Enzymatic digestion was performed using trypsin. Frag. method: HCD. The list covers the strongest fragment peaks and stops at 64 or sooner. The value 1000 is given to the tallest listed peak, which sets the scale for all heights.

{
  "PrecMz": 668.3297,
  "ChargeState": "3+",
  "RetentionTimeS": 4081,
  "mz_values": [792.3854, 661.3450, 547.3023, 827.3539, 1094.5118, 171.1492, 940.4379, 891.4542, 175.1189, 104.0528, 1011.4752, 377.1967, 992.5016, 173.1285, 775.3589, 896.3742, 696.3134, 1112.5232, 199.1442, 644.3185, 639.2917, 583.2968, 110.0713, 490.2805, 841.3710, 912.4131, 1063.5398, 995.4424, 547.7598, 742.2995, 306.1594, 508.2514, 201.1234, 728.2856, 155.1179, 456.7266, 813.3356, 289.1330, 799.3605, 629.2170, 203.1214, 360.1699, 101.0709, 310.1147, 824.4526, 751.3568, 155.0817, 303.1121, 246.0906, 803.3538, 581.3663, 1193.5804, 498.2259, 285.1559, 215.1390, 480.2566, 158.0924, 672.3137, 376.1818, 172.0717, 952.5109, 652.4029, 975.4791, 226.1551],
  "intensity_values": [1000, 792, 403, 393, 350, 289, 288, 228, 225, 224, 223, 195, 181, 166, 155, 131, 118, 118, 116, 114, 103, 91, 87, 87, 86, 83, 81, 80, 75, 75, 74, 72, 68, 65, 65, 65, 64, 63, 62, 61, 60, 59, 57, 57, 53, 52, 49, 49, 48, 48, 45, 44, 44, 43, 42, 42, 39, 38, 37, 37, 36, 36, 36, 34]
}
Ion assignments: {"y1 +R": 175.1189, "y2 +M": 306.1594, "y3 +A": 377.1967, "y4 +L": 490.2805, "y5 +G": 547.3023, "y6 +N": 661.3450, "y7 +M": 792.3854, "y8 +V": 891.4542, "y9 +T": 992.5016, "y10 +A": 1063.5398, "b2 +VV": 199.1442, "b5 +GDH": 508.2514, "b6 +M": 639.2917, "b7 +G": 696.3134, "b8 +M": 827.3539, "b9 +L": 940.4379, "b10 +A": 1011.4752, "b11 +T": 1112.5232, "y1-NH3": 158.0924, "y2-NH3": 289.1330, "y3-NH3": 360.1699, "y6-NH3": 644.3185, "y7-NH3": 775.3589, "y9-NH3": 975.4791, "b11-H2O": 1094.5118, "b11-H2O^2": 547.7598, "b12-H2O": 1193.5804, "a2": 171.1492, "a5": 480.2566, "a8": 799.3605, "int NG": 172.0717, "int TV-CO": 173.1285, "int TV": 201.1234, "int MN": 246.0906, "int NGL": 285.1559, "int MNG": 303.1121, "int GDH": 310.1147, "immonium M": 104.0528, "immonium H": 110.0713}
Candidate: VVGDHMGMLATVMNGLAMR
Estimated confidence: 99%
PTMs: none | Monoisotopic mass: 2001.9621 Da | Share of listed intensity explained: 82% | Cleavages seen: 15 of 18 | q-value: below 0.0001 | Neutral mass: 2001.967 Da